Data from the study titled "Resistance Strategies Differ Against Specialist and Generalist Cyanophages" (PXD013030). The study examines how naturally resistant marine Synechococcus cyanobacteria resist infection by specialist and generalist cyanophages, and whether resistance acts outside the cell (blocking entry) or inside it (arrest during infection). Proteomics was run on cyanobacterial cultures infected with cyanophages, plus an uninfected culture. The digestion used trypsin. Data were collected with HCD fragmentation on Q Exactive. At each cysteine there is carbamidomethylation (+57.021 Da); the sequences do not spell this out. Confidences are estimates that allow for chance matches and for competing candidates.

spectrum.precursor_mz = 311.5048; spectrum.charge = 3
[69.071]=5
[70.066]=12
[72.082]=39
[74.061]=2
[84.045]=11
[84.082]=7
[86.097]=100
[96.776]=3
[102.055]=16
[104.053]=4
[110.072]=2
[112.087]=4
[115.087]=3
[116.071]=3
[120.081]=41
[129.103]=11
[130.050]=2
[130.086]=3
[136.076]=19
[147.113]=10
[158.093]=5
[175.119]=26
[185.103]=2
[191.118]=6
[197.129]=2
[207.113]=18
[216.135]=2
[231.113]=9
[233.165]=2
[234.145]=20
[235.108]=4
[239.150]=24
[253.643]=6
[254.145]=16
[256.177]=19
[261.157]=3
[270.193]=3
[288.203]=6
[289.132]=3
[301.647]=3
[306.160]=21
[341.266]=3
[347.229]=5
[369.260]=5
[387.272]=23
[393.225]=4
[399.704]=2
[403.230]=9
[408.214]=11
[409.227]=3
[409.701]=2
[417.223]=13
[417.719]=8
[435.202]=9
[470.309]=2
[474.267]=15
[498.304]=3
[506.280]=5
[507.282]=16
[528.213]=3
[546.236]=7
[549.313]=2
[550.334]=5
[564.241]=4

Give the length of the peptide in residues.
Residue count: 7.

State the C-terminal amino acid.
It is arginine (R).

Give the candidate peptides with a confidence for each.
VRIEEMR - 99%

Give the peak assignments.
mz,ion
72.082,imm. V
84.045,imm. E-H2O
86.097,imm. L/I
102.055,imm. E
104.053,imm. M
112.087,imm. R-NH3
120.081,b2-NH3++
158.093,y1-NH3
175.119,y1
239.150,b2-NH3
256.177,b2
270.193,int. RI
289.132,y2-NH3
306.160,y2
341.266,a3
369.260,b3
408.214,y6-H2O++
417.223,y6++
435.202,y3
470.309,a4
498.304,b4
546.236,y4-H2O
564.241,y4

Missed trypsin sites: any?
1, on the C-terminal side of R2.

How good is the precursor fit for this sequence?
The calculated m/z is 311.5043, so the error is +1.7 ppm.